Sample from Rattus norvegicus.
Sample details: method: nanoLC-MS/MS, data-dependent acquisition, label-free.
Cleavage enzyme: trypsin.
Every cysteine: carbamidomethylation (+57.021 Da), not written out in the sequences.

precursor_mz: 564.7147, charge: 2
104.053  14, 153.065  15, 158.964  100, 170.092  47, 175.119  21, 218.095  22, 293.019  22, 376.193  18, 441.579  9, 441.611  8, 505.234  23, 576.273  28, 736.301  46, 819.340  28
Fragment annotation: 104.053: imm M, 175.119: y1, 218.095: a2, 376.193: y3, 505.234: y4, 576.273: y5, 736.301: y6, 819.340: y7-CH4SO
Potential peptides:
1) NMM[Oxidation]CAESNR: 0.90
2) NM[Oxidation]MCAESNR: 0.10
Modifications: oxidation on M3
Elemental formula: C40H69N15O17S3
From protein: Complement factor D (Cfd, P32038)
Residues: 193-201
Observed mass: 1127.415 Da
Order taken from the database: N1-M3, S7-N8